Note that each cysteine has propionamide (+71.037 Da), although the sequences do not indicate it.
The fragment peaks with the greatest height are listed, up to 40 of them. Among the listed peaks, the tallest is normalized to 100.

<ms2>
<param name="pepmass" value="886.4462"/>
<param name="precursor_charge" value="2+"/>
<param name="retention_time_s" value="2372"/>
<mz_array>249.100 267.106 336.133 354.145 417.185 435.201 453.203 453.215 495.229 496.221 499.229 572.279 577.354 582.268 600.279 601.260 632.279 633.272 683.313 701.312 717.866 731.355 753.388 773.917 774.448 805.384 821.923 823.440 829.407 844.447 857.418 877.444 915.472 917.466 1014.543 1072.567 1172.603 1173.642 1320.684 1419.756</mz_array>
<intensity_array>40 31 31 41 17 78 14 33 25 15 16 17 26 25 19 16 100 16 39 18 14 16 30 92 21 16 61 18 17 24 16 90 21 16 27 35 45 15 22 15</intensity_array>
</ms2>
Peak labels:
495.23: y4+
632.28: y5+
731.36: y6+
844.45: y7+
915.47: y8+
1014.54: y9+
1172.60: y11+
753.39: y14++
821.92: y15++
267.11: b2+
354.15: b3+
453.22: b4+
600.28: b5+
701.31: b6+
857.42: b8+
249.10: b2-H2O+
336.13: b3-H2O+
435.20: b4-H2O+
582.27: b5-H2O+
683.31: b6-H2O+
572.28: a5+
877.44: precursor-H2O++
Leading candidate: EHSVFTGVAIVHCSSK
Certainty: firm
Modified residues: only the fixed ones; Calculated mass: 1770.8723 Da; Matched intensity: 67%; Bonds covered: 12 of 15; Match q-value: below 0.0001; Protein match: Probable bifunctional dTTP/UTP pyrophosphatase/methyltransferase protein (ASMTL, O95671); Position in protein: 118-133; Order not fixed by the main ion series: C13-K16

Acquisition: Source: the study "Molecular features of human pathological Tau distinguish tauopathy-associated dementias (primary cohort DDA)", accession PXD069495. The sample originates from Homo sapiens. Sample details: material: cerebral cortex; clinical group: chronic traumatic encephalopathy; extract: sarkosyl-insoluble fraction. The peptides result from digestion with trypsin. Measurements were performed with timsTOF Pro as the instrument.